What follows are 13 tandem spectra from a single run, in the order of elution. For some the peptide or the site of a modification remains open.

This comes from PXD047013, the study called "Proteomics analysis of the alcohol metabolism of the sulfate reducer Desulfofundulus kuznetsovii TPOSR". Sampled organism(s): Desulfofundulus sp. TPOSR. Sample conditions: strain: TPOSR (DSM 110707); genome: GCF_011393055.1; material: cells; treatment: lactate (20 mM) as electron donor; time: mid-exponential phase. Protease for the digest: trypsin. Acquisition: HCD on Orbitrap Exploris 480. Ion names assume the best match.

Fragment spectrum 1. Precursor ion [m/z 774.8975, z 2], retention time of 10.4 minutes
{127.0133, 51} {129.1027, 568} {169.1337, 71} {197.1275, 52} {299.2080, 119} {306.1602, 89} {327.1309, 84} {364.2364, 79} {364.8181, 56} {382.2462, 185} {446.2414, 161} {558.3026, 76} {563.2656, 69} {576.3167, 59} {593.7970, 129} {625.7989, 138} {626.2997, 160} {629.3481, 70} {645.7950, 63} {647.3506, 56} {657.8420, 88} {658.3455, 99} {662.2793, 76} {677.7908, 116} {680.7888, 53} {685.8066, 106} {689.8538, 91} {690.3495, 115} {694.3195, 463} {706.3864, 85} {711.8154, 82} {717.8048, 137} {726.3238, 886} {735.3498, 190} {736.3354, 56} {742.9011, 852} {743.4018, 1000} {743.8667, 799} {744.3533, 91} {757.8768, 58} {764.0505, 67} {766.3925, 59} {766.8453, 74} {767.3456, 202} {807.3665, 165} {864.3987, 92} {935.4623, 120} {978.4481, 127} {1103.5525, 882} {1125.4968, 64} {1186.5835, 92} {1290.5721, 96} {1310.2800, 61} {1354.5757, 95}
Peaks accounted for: y_2 +MR 306.1602, y_6 736.3354, y_7 +A 807.3665, y_8 +K 935.4623, y_10 +PA 1103.5525, y_11(2+) +M[Oxidation] 625.7989, b_3 +GLK 299.2080, b_4 +M[Oxidation] 446.2414, y_11-CH4SO 1186.5835, y_11-CH4SO(2+) 593.7970, b_4-CH4SO 382.2462, precursor-CH4SO(2+) 742.9011, precursor-NH3(2+) 766.3925, y_11(2+) isotope 626.2997, precursor-CH4SO(2+) isotope 743.4018
Sequences that fit:
  GLKM[Oxidation]PAKASAE[Methyl]EMR - tentative
  GLKM[Oxidation]PAKASAEE[Methyl]MR - tentative
Neutral mass: 1547.780 Da

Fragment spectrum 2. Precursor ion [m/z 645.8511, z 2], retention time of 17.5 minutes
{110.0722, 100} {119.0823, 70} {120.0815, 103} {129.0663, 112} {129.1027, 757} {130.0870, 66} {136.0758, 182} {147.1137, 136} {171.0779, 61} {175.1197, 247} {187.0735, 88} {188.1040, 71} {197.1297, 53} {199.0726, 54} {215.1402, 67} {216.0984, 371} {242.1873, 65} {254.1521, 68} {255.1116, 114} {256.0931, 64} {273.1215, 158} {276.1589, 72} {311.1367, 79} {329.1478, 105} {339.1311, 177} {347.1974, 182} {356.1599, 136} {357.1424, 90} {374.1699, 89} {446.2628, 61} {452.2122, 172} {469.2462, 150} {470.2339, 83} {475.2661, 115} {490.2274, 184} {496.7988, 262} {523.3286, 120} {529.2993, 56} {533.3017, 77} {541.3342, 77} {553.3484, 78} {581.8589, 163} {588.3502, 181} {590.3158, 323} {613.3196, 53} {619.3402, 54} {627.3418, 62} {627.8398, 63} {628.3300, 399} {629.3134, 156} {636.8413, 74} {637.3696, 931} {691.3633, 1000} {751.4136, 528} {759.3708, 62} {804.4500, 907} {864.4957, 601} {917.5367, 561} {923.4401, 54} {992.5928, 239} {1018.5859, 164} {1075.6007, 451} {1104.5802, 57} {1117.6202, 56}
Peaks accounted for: y_1 +K 147.1137, y_2 +E 276.1589, y_3 +A 347.1974, y_4 +V 446.2628, y_5 +S 533.3017, y_6 +G 590.3158, y_7 +T 691.3633, y_8 +I 804.4500, y_9 +L 917.5367, y_10 +T 1018.5859, y_11 +G 1075.6007, b_2 +TN 216.0984, b_3 +G 273.1215, b_4 +T 374.1699, y_1-H2O 129.1027, y_1-NH3 130.0870, y_11-H2O(2+) 529.2993, b_2-NH3 199.0726, b_3-H2O 255.1116, b_3-NH3 256.0931, b_4-H2O 356.1599, b_4-NH3 357.1424, b_5-H2O 469.2462, b_5-NH3 470.2339, a_2 188.1040, precursor-H2O(2+) 636.8413, internal TL-H2O 197.1297, internal TL 215.1402
Sequences that fit:
  TNGTLITGSVAEK - firm
Modified residues: none | Formula: C54H95N15O21 | Monoisotopic mass: 1289.6827 Da | Neutral mass: 1289.688 Da | Specificity: one end was not made by the enzyme

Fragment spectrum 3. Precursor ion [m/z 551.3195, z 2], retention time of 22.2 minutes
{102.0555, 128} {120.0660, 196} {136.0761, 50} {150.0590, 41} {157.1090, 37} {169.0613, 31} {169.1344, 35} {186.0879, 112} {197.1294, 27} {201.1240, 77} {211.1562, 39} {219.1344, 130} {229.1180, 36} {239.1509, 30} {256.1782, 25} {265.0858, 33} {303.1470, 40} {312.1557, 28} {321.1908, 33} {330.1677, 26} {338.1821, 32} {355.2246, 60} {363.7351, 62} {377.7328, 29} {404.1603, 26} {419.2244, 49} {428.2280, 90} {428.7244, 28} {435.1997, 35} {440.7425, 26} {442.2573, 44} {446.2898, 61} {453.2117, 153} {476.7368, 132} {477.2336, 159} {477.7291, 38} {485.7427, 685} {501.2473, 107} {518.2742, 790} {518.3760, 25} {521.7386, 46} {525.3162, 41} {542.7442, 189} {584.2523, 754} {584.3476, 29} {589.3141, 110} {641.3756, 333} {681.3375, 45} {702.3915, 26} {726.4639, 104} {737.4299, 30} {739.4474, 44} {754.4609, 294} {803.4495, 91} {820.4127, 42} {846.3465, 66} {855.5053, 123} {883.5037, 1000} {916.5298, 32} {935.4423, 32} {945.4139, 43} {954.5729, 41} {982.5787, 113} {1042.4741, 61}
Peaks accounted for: y_1 +T 120.0660, y_2 +V 219.1344, b_2 +VR 256.1782, b_5 +LTN 584.3476, b_6 +G 641.3756, b_6(2+) 321.1908, b_7 +I 754.4609, b_7(2+) 377.7328, b_8 +E 883.5037, b_8(2+) 442.2573, b_9 +V 982.5787, y_1-H2O 102.0555, y_2-H2O 201.1240, y_3-H2O 330.1677, b_2-NH3 239.1509, b_7-NH3 737.4299, a_7 726.4639, a_8 855.5053, a_9 954.5729, internal EV 229.1180
Sequences that fit:
  VRLTNGIEVT - firm
Modified residues: none | Formula: C47H84N14O16 | Monoisotopic mass: 1100.6190 Da | Neutral mass: 1100.624 Da | Specificity: one end was not made by the enzyme

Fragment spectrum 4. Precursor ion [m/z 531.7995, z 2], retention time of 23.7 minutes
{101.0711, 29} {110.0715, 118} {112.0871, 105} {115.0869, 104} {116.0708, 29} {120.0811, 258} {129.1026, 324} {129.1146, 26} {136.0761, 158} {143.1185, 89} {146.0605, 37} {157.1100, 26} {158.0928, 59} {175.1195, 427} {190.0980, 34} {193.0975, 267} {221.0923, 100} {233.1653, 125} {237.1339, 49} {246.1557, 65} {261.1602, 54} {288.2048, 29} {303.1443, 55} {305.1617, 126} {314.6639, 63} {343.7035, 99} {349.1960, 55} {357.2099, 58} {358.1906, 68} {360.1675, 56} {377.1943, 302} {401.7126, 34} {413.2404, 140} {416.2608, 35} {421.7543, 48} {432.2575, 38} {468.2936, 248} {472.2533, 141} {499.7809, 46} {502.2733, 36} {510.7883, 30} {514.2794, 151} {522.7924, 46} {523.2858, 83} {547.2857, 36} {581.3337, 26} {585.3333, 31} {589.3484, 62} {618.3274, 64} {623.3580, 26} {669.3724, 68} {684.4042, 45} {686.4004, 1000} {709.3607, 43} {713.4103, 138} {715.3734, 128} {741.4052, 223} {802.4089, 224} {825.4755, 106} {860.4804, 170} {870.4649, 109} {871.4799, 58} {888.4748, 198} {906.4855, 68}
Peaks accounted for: y_1 +R 175.1195, y_5 589.3484, y_6 +P 686.4004, y_6(2+) 343.7035, y_7(2+) +R 421.7543, b_2 +GY 221.0923, b_3 +R 377.1943, b_6(2+) +PGP 314.6639, b_7 +I 741.4052, b_8 +F 888.4748, y_1-H2O 157.1100, y_1-NH3 158.0928, y_2-NH3 305.1617, y_6-NH3 669.3724, y_7-NH3 825.4755, y_7-NH3(2+) 413.2404, b_3-NH3 360.1675, b_8-H2O 870.4649, a_2 193.0975, a_3 349.1960, a_7 713.4103, a_8 860.4804, precursor-H2O(2+) 522.7924, precursor-NH3(2+) 523.2858, internal IF-CO 233.1653, internal IF 261.1602, imm R-NH3 112.0871, imm F 120.0811, imm R 129.1146, imm Y 136.0761
Sequences that fit:
  GYRPGPIFR - firm
Modified residues: none | Formula: C50H75N15O11 | Monoisotopic mass: 1061.5770 Da | Neutral mass: 1061.584 Da | Specificity: one end was not made by the enzyme

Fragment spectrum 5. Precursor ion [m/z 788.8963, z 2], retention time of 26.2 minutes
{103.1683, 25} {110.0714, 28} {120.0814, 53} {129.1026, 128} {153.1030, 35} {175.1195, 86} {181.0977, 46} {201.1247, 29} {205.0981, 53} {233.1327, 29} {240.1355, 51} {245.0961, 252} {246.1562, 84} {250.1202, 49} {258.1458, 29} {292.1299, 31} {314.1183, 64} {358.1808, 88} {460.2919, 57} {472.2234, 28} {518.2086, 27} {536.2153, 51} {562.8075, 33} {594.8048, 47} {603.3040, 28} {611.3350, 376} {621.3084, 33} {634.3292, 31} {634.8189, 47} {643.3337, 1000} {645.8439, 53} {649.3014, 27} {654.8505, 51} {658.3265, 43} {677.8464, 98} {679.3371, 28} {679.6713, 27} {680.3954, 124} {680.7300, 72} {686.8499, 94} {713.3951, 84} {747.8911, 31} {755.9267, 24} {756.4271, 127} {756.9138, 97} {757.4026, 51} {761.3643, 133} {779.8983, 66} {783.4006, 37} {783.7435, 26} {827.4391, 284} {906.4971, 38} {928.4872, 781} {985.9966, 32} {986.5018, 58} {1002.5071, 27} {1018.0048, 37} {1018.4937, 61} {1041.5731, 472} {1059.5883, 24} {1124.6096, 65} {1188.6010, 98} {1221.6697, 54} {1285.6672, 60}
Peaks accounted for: y_1 +R 175.1195, y_2 +A 246.1562, y_4 +TI 460.2919, y_7 +D[Dehydrated]GV 713.3951, y_8 +N 827.4391, y_9 +T 928.4872, y_10 +I 1041.5731, y_11 +M[Oxidation] 1188.6010, y_11(2+) 594.8048, y_12 +P 1285.6672, y_12(2+) 643.3337, y_13(2+) +S 686.8499, b_2 +FG 205.0981, b_3 +S 292.1299, b_5 +PM[Oxidation] 536.2153, b_6 +I 649.3014, y_11-CH4SO 1124.6096, y_11-CH4SO(2+) 562.8075, y_12-CH4SO 1221.6697, y_12-CH4SO(2+) 611.3350, y_12-H2O(2+) 634.3292, y_12-NH3(2+) 634.8189, y_13-CH4SO(2+) 654.8505, y_13-H2O(2+) 677.8464, b_5-CH4SO 472.2234, b_5-H2O 518.2086, a_6 621.3084, precursor-H2O(2+) 779.8983, internal VT 201.1247, internal GVT-H2O 240.1355, internal PM[Oxidation] 245.0961, internal GVT 258.1458, internal PM[Oxidation]I 358.1808, imm F 120.0814
Sequences that fit:
  FGSPM[Oxidation]ITND[Dehydrated]GVTIAR - fair
  FGSPM[Oxidation]ITNDGVT[Dehydrated]IAR - speculative
Neutral mass: 1575.778 Da

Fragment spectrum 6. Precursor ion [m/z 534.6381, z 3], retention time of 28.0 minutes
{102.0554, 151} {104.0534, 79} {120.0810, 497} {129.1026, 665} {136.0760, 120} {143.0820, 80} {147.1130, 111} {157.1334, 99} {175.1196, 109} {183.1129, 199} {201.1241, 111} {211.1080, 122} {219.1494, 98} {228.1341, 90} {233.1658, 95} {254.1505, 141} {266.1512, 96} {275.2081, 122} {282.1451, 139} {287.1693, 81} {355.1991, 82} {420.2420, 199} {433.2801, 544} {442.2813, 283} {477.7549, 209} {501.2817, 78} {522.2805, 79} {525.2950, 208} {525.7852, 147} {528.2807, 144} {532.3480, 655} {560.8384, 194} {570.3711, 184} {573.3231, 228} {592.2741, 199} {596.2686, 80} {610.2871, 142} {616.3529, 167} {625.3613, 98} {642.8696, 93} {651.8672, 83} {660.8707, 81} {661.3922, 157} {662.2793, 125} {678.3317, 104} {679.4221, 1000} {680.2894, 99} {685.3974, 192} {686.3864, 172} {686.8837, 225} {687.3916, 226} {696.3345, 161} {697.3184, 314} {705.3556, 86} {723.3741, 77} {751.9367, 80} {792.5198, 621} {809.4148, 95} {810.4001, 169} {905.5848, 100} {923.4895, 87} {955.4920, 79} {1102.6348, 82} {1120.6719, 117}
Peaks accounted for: y_1 +K 147.1130, y_2 +K 275.2081, y_4 +GT 433.2801, y_5 +V 532.3480, y_6 +F 679.4221, y_8 +IL 905.5848, y_11 +GGT 1120.6719, y_11(2+) 560.8384, y_12(2+) +E 625.3613, b_2 +N[Ammonia-loss]L 211.1080, b_3 +A 282.1451, b_7 596.2686, b_8 +T 697.3184, b_9 +I 810.4001, b_10 +L 923.4895, y_1-H2O 129.1026, y_12-H2O(2+) 616.3529, y_13-H2O(2+) 651.8672, y_14-H2O(2+) 687.3916, b_8-NH3 680.2894, a_2 183.1129, a_3 254.1505, internal AA 143.0820, internal GTK 287.1693, imm E 102.0554, imm F 120.0810
Sequences that fit:
  N[Ammonia-loss]LAAEGGTILFVGTKK - fair
Neutral mass: 1600.892 Da

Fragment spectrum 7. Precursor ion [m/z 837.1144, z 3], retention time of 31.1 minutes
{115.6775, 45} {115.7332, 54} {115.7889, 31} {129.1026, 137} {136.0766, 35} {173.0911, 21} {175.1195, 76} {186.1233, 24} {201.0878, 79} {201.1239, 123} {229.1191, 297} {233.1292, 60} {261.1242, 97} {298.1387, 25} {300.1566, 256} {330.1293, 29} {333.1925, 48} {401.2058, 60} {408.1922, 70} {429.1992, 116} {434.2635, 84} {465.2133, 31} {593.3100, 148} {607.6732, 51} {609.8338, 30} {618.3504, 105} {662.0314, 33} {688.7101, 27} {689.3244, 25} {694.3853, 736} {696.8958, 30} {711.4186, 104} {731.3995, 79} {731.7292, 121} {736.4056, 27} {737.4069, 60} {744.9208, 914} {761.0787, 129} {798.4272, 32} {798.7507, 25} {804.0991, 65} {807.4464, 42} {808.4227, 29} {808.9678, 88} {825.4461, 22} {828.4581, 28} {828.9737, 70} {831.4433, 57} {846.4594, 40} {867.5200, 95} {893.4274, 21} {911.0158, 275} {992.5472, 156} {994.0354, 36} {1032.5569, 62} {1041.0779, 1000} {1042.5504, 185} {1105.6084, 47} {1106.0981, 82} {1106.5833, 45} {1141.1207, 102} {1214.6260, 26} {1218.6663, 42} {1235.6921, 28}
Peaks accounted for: y_1 +R 175.1195, y_6 711.4186, y_7 +R 867.5200, y_7(2+) 434.2635, y_11 1235.6921, y_11(2+) 618.3504, y_14(2+) +PGV 744.9208, y_15(2+) +K 808.9678, y_17(2+) +FG 911.0158, y_18(2+) +Y 992.5472, y_19(2+) +P 1041.0779, y_21(2+) +AE 1141.1207, y_21(3+) 761.0787, b_2 +VE 229.1191, b_3 +A 300.1566, b_4 +E 429.1992, b_6 +PY 689.3244, y_6-NH3 694.3853, y_11-NH3 1218.6663, y_11-NH3(2+) 609.8338, y_14-NH3(2+) 736.4056, y_16-NH3(2+) 828.9737, y_19-NH3(2+) 1032.5569, a_2 201.1239, a_4 401.2058, precursor-NH3(3+) 831.4433, internal EA-CO 173.0911, internal GK 186.1233, internal EA 201.0878, internal PY-CO 233.1292, internal PY 261.1242, internal AEP 298.1387, internal EAE 330.1293, internal FGK 333.1925, internal PYF 408.1922, internal PYFG 465.2133, internal PYFGK 593.3100, imm Y 136.0766
Sequences that fit:
  VEAEPYFGKPGVPGVDRPPTQLR - firm
Modified residues: none | Formula: C114H177N31O33 | Monoisotopic mass: 2508.3125 Da | Neutral mass: 2508.321 Da | Specificity: one end was not made by the enzyme

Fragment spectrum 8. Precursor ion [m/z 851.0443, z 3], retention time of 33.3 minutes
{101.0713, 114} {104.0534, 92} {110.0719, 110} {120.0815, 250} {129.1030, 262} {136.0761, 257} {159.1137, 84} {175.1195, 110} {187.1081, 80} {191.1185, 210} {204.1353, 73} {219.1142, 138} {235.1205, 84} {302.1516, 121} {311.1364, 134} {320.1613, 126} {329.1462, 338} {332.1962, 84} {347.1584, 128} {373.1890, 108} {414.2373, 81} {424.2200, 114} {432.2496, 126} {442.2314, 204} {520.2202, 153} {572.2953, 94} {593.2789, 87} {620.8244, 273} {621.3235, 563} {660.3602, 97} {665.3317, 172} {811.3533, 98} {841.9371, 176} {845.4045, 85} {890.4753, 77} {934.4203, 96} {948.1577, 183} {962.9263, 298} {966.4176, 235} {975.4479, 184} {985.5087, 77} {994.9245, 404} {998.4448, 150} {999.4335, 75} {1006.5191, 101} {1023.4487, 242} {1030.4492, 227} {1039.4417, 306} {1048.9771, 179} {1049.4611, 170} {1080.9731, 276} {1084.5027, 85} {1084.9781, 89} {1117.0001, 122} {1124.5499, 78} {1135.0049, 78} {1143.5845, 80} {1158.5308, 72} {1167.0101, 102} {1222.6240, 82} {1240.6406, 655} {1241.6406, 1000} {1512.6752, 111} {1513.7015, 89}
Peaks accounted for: y_1 +R 175.1195, y_5 593.2789, y_7 +SM 811.3533, y_9 +PM 1039.4417, y_9(2+) 520.2202, y_17(2+) 966.4176, y_18(2+) +G 994.9245, y_19(2+) +A 1030.4492, y_20(2+) +T 1080.9731, y_22(2+) +TA 1167.0101, b_2 +AF 219.1142, b_3 +T 320.1613, b_15 1512.6752, y_9-CH4SO 975.4479, y_17-CH4SO(2+) 934.4203, y_18-CH4SO(2+) 962.9263, y_19-CH4SO(2+) 998.4448, y_22-CH4SO(2+) 1135.0049, b_3-H2O 302.1516, b_4-H2O 373.1890, a_2 191.1185, imm Q 101.0713, imm M 104.0534, imm F 120.0815
Sequences that fit:
  AFTATAGPGNTLMQEPMSMAEAM[Oxidation]R with a sodium ion in place of a proton (+21.982 Da) (unlocalised) - speculative
  AFTATAGPGNTLMQEPMSM[Oxidation]AEAMR with a sodium ion in place of a proton (+21.982 Da) (unlocalised) - speculative
Neutral mass: 2550.111 Da

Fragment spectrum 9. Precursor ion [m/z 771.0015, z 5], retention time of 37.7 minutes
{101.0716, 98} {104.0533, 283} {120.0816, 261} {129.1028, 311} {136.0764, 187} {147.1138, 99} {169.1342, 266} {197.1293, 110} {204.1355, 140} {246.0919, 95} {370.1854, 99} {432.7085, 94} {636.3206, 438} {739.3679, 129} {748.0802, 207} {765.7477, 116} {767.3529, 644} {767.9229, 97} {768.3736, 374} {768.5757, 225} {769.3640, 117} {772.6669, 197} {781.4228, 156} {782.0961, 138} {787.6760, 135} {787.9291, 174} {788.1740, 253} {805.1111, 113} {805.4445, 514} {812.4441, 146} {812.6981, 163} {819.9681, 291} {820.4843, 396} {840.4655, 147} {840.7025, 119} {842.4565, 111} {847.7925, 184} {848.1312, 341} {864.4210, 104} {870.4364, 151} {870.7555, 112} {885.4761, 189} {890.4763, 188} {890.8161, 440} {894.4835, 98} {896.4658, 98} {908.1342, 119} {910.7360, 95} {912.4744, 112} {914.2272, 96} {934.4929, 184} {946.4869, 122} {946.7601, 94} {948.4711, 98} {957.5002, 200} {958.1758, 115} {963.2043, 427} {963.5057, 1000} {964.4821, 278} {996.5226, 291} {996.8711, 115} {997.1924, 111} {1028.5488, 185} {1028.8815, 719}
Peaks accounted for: y_1 +K 147.1138, y_2 +G 204.1355, y_16(2+) 819.9681, y_22(3+) 781.4228, y_23(3+) +A 805.1111, y_24(3+) +Q 847.7925, y_25(3+) +Q 890.4763, y_29(3+) 1028.5488, b_7 636.3206, b_8 +M 767.3529, b_9 +P 864.4210, b_9(2+) 432.7085, b_28(3+) 963.5057, y_1-H2O 129.1028, imm Q 101.0716, imm M 104.0533, imm F 120.0816, y_23(3+) isotope 805.4445, y_24(3+) isotope 848.1312, y_25(3+) isotope 890.8161, y_29(3+) isotope 1028.8815
Sequences that fit:
  GSHSGPLMPVSMQQATPSRFDGPPRVVALGFQLAEGK picked at isotope +1 - good
Modified residues: none | Formula: C169H269N49O50S2 | Monoisotopic mass: 3848.9454 Da | Neutral mass: 3849.971 Da (M+1 peak)

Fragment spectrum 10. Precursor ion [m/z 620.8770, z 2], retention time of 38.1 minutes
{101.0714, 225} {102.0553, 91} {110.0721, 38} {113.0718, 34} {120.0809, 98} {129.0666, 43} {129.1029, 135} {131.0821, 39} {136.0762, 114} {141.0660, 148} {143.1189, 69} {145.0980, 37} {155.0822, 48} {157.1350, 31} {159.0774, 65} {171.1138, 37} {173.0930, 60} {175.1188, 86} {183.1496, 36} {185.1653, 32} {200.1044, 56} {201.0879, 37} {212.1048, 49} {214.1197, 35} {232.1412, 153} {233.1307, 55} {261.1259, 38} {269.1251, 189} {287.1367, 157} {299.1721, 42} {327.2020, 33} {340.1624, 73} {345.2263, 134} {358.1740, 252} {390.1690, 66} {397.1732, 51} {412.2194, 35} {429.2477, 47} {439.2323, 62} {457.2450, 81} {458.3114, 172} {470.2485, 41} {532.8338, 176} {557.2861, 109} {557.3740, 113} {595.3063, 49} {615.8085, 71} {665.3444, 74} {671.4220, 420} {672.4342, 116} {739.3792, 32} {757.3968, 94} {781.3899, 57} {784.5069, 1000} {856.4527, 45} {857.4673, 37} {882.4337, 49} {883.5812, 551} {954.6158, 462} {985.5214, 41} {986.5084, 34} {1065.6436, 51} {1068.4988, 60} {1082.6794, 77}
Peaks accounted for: y_1 +R 175.1188, y_2 +G 232.1412, y_3 +L 345.2263, y_4 +L 458.3114, y_5 +V 557.3740, y_6 +N 671.4220, y_7 +L 784.5069, y_8 +V 883.5812, y_9 +A 954.6158, y_10 +Q 1082.6794, b_2 +GT 159.0774, b_3 +Q 287.1367, b_4 +A 358.1740, b_5 +V 457.2450, y_10-NH3 1065.6436, b_2-H2O 141.0660, b_3-H2O 269.1251, b_4-H2O 340.1624, b_5-H2O 439.2323, a_2 131.0821, a_5 429.2477, internal AV-CO 143.1189, internal AV 171.1138, internal QA 200.1044, internal NV 214.1197, internal QAV 299.1721, internal VLN 327.2020, imm Q 101.0714
Sequences that fit:
  GTQAVLNVLLGR - firm
Modified residues: none | Formula: C54H97N17O16 | Monoisotopic mass: 1239.7299 Da | Neutral mass: 1239.739 Da | Specificity: one end was not made by the enzyme

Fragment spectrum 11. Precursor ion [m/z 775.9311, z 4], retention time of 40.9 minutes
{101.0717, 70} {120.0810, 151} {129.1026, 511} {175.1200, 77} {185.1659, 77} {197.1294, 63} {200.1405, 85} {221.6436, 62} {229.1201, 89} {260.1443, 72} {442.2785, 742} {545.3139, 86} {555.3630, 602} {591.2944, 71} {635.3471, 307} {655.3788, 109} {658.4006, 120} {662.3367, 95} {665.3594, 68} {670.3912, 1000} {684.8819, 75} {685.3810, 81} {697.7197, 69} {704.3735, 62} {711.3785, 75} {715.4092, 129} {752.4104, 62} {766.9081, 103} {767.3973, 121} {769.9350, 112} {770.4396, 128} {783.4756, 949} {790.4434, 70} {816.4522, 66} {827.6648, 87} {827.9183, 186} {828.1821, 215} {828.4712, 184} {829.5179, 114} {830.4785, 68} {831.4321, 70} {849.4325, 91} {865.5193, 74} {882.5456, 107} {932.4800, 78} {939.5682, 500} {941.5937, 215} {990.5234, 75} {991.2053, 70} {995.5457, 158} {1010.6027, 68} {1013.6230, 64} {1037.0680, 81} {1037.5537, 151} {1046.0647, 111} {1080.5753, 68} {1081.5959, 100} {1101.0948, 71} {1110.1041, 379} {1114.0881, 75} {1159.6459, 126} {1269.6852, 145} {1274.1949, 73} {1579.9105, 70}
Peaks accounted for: y_1 +R 175.1200, y_4 +PVA 442.2785, y_4(2+) 221.6436, y_5 +L 555.3630, y_6 +D 670.3912, y_7 +I 783.4756, y_8 +V 882.5456, y_9 +G 939.5682, y_10 +A 1010.6027, b_8 830.4785, b_21(2+) 1046.0647, y_8-NH3 865.5193, internal PV 197.1294, internal ID 229.1201, imm Q 101.0717
Sequences that fit:
  M[Oxidation]KSALIGLLAET[Dehydrated]SLHPGSGQTAGVIDLPVAR - speculative
  MKSALIGLLAE[Dehydrated]TSLHP[Oxidation]GSGQTAGVIDLPVAR - speculative
  M[Oxidation]KSALIGLLAETS[Dehydrated]LHPGSGQTAGVIDLPVAR - speculative
  M[Oxidation]KSALIGLLAETSLHPGS[Dehydrated]GQTAGVIDLPVAR - speculative
Neutral mass: 3099.695 Da

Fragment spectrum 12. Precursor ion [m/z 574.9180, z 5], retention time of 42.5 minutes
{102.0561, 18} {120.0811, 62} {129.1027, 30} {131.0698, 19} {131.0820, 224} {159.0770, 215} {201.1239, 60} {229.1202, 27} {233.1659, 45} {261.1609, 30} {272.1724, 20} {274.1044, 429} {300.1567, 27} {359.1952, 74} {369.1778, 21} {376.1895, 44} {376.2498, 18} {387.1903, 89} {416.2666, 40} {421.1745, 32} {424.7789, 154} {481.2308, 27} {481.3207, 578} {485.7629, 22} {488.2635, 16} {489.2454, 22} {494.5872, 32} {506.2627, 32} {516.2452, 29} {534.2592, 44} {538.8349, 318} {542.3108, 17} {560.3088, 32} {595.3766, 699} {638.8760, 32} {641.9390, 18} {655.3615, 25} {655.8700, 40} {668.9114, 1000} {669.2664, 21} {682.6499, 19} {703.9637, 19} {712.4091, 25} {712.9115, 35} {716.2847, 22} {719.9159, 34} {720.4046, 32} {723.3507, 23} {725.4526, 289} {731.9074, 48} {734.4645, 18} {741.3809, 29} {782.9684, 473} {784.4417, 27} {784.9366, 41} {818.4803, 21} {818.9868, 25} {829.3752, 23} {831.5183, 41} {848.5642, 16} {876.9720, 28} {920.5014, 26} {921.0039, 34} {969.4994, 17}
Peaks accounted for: y_2 +PR 272.1724, y_12(2+) 719.9159, y_13(2+) +E 784.4417, y_15(2+) +GQ 876.9720, y_16(2+) +S 920.5014, b_2 +FL 261.1609, a_2 233.1659, imm E 102.0561, imm F 120.0811, y_13(2+) isotope 784.9366, y_16(2+) isotope 921.0039
Sequences that fit:
  FLTLAEVTGVSGQEGD[Methyl]FEVKVKIHPR - speculative
  FLTLAEVTGVSGQEGDFE[Methyl]VKVKIHPR - speculative
  FLTLAEVTGVSGQE[Methyl]GDFEVKVKIHPR - speculative
  FLTLAEVTGVSGQEGDFEVKVK[Methyl]IHPR - speculative
Neutral mass: 2869.554 Da

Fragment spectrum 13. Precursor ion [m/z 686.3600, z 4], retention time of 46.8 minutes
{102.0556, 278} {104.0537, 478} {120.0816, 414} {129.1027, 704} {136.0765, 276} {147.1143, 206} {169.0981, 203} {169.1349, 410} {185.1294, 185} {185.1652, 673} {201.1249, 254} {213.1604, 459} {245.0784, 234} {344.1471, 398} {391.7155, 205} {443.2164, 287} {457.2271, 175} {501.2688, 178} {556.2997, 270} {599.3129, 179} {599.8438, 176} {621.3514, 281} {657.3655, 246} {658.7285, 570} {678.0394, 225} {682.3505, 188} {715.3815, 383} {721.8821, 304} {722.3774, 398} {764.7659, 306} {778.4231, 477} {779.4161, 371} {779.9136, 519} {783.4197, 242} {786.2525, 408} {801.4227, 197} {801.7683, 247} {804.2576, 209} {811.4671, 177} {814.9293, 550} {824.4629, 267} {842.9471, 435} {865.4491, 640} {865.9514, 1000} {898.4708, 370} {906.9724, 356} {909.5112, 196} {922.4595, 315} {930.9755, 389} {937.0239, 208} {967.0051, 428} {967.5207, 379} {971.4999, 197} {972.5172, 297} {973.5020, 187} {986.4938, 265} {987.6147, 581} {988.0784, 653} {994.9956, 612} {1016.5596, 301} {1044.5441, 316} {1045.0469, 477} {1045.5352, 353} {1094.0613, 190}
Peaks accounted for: y_1 +K 147.1143, y_13(2+) 779.4161, y_14(2+) +A 814.9293, y_15(2+) +T 865.4491, y_16(2+) +M 930.9755, y_18(2+) +GA 994.9956, y_19(2+) +V 1044.5441, y_20(2+) +V 1094.0613, b_2 +LV 213.1604, b_4 +ED 457.2271, b_5 +V 556.2997, b_8 +VVG 811.4671, y_1-H2O 129.1027, y_16-NH3(2+) 922.4595, y_18-NH3(2+) 986.4938, a_2 185.1652, internal VED 344.1471, internal VEDV 443.2164, imm E 102.0556, imm M 104.0537, imm F 120.0816, imm Y 136.0765, y_13(2+) isotope 779.9136, y_15(2+) isotope 865.9514, y_19(2+) isotope 1045.0469
Sequences that fit:
  LVEDVVVGAMTAESALSYFRRTAD[Methyl]K - speculative
  LVEDVVVGAMTAE[Methyl]SALSYFRRTADK - speculative
  LVEDVVVGAMTAESALSYFR[Methyl]RTADK - speculative
  LVEDVVVGAMTAESALSYFRR[Methyl]TADK - speculative
Neutral mass: 2741.411 Da